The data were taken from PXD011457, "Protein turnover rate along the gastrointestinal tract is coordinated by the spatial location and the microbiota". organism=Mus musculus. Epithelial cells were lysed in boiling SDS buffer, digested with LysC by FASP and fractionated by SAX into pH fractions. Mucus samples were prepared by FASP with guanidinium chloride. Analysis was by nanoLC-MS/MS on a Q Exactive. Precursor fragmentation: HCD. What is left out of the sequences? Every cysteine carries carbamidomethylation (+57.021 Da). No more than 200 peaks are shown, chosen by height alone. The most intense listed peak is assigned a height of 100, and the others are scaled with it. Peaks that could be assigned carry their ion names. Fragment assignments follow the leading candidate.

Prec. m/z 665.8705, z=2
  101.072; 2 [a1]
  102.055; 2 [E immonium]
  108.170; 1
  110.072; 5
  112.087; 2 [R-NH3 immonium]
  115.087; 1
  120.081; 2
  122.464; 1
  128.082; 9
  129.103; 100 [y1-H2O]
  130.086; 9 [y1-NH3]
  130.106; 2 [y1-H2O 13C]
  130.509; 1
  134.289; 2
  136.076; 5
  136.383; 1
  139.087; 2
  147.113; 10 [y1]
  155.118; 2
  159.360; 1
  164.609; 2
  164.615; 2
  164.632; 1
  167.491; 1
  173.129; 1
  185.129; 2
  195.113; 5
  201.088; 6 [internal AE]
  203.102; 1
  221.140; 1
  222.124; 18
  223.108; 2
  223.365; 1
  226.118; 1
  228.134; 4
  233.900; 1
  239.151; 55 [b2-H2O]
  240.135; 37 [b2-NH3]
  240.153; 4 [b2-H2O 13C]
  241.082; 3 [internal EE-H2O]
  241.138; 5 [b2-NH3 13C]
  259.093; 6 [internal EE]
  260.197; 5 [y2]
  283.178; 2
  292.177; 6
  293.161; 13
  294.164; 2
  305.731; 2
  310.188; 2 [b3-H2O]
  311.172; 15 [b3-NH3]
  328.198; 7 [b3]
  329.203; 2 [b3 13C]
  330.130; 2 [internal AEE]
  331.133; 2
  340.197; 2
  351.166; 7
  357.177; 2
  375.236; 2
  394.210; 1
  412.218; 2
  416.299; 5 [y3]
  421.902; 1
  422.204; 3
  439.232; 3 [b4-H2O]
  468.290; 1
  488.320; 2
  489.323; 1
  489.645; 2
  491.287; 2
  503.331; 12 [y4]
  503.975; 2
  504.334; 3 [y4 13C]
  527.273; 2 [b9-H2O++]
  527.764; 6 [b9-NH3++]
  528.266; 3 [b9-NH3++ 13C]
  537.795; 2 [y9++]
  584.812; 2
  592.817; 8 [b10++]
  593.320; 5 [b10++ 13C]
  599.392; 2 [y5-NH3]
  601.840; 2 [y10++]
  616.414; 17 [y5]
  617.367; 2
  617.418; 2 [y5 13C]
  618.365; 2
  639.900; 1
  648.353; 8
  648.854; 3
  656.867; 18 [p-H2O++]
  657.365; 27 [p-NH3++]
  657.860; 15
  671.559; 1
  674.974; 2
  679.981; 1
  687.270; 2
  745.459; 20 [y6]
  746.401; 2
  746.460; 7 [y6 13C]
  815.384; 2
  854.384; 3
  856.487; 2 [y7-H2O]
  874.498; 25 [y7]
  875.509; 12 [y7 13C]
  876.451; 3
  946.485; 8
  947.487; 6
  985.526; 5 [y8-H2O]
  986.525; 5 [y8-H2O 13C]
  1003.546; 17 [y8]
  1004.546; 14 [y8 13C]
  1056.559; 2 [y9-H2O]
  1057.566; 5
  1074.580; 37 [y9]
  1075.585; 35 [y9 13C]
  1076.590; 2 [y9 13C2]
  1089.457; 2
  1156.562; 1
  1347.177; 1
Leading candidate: QKAEEELSRLK
Chance of being right: 99%
Mods: none
Share of listed intensity explained: 74%
Bond coverage: 10 of 10
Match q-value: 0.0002
Organism: Mus musculus
Observed mass: 1329.726 Da
Order not shown by the fragments: none